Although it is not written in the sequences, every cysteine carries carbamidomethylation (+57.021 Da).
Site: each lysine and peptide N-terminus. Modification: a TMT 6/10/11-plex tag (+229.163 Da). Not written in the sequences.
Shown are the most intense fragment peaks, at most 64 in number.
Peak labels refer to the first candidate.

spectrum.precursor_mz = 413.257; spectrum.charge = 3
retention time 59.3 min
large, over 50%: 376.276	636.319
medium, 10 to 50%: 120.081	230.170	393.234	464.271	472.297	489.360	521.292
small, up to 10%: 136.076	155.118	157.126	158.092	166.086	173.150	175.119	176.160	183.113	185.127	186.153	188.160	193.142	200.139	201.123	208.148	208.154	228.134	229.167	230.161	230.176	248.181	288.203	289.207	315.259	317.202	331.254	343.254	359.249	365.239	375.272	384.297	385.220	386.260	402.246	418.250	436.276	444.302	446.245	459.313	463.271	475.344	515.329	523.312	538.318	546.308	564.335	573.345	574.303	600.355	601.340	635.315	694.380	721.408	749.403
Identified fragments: {"b4": 636.319, "y1": 376.276, "cleaved tag": 230.170, "y2": 489.360, "b1": 393.234, "b3": 521.292, "b2": 464.271, "a1": 365.239, "imm. Y": 136.076, "b5": 749.403, "a2": 436.276, "a5": 721.408, "y1-NH3": 359.249}
Top candidate: YAGDIIK
Confidence: 98%
Other possibilities: n/a
Molecular formula: C52[13C]8H98N10[15N]2O15; Calculated mass: 1236.7484 Da; Explained intensity: 62%; Bond coverage: 6 of 6; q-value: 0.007; Protein: Probable ATP-dependent RNA helicase DDX46 (DDX46, Q7L014); Precursor neutral mass: 1236.749 Da; Residues the ladder does not order: none

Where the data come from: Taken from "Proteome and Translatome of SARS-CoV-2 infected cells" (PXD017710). The sample was prepared from Homo sapiens. Experimental condition: run type: fraction series; material: cells; fraction: 4. Proteins were cut into peptides with trypsin. Fragmentation by HCD; spectra measured on Q Exactive HF.